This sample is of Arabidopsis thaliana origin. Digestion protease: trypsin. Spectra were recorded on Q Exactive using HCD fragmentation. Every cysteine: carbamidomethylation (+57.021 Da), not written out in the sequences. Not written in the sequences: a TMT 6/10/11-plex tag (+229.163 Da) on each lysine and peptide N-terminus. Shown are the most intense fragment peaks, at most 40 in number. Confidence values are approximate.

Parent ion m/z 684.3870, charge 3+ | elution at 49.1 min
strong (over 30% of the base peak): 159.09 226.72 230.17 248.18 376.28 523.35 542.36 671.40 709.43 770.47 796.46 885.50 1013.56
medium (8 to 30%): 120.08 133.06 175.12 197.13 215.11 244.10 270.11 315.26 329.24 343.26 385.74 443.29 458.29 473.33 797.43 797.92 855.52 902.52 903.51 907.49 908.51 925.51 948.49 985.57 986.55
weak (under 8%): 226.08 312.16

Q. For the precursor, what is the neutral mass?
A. The expression (m/z − 1.00728) × 3 evaluates to 2050.139 Da.

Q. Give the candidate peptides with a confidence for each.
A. VNVEVDQIESWFK
How sure: 0.99

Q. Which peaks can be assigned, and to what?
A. {"imm F": 120.08, "imm W": 159.09, "internal VD": 215.11, "tag ion": 230.17, "internal DQ": 244.10, "b1": 329.24, "y1": 376.28, "b2": 443.29, "y2": 523.35, "b3": 542.36, "b4": 671.40, "y3": 709.43, "b5": 770.47, "y4": 796.46, "b6": 885.50, "y5-H2O": 907.49, "y5-H2O M+1": 908.51, "y5": 925.51, "a7": 985.57, "b7": 1013.56}